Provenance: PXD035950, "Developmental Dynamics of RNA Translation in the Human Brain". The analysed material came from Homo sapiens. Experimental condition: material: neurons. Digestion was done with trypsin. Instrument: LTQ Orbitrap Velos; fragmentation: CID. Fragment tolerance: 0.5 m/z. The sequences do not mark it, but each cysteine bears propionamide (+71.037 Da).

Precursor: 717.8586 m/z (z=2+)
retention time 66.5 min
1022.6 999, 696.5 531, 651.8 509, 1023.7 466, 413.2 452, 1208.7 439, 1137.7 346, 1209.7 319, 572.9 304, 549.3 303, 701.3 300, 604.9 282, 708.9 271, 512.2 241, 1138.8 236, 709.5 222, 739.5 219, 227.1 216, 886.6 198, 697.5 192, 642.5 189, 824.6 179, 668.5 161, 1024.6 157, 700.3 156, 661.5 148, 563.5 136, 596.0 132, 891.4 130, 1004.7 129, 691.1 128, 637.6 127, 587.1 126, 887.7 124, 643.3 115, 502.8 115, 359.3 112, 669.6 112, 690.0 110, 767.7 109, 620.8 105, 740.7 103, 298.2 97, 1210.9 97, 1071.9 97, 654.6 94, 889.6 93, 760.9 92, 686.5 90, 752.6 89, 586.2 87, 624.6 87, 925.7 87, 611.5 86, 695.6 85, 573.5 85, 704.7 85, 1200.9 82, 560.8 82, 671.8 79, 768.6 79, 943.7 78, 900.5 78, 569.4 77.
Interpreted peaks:
227.1  b(2)
298.2  b(3)
413.2  b(4)
512.2  y(10)(2+)
549.3  y(5)
569.4  y(11)(2+)
604.9  y(12)(2+)
611.5  b(6)
651.8  b(13)(2+)
661.5  y(13)(2+)
668.5  b(7)
696.5  y(6)
697.5  y(6) iso1
708.9  precursor-H2O(2+)
739.5  b(8)
824.6  y(8)
886.6  b(9)
887.7  b(9) iso1
925.7  y(9) or b(10)-H2O
943.7  b(10)
1004.7  y(10)-H2O
1022.6  y(10)
1023.7  y(10) iso1
1137.7  y(11)
1138.8  y(11) iso1
1200.9  b(12)
1208.7  y(12)
1209.7  y(12) iso1
Possible peptides:
- LLADPTGAFGKETD: 99%
PTMs: none | Elemental formula: C63H99N15O23 | Theoretical neutral mass: 1433.7038 Da | Explained intensity: 63% | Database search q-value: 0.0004 | Protein match: Peroxiredoxin-5, mitochondrial (PRDX5, P30044) | Observed mass: 1433.703 Da | Order taken from the database: P5-T6, K11-E12